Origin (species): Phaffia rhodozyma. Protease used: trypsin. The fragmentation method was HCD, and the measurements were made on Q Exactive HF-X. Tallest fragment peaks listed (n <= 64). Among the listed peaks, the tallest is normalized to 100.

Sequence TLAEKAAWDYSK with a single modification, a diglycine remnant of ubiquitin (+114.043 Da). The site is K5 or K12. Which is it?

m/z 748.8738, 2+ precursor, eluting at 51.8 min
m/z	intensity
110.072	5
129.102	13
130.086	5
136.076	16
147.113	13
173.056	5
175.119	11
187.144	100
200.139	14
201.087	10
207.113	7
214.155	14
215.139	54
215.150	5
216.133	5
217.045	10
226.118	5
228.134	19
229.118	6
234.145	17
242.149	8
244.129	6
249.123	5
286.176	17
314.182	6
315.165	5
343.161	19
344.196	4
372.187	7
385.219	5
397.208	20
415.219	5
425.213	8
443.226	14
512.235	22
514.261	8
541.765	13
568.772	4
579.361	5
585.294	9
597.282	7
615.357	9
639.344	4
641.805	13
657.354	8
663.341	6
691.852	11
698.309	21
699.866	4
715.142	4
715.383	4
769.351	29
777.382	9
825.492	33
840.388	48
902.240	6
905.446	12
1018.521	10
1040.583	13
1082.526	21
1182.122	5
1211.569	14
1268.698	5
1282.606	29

The modification is located at K5, i.e. TLAEK(gg)AAWDYSK. A fit to y4 at 512.235, y6 at 769.351 and y7 at 840.388 is obtained with K5 and not with K12.

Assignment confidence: almost certain
Interpreted peaks:
147.11 → y1
234.15 → y2
397.21 → y3
512.24 → y4
698.31 → y5
769.35 → y6
840.39 → y7
1082.53 → y8
541.77 → y8^2+
1211.57 → y9
1282.61 → y10
641.81 → y10^2+
215.14 → b2
286.18 → b3
415.22 → b4
657.35 → b5
129.10 → y1-H2O
130.09 → y1-NH3
216.13 → y2-H2O
597.28 → y9-H2O^2+
639.34 → b5-H2O
187.14 → a2
201.09 → AE internal
314.18 → K(gg)A internal
372.19 → EK(gg) internal
385.22 → K(gg)AA internal
425.21 → AEK(gg)-H2O internal
443.23 → AEK(gg) internal
514.26 → AEK(gg)A internal
136.08 → Imm-Y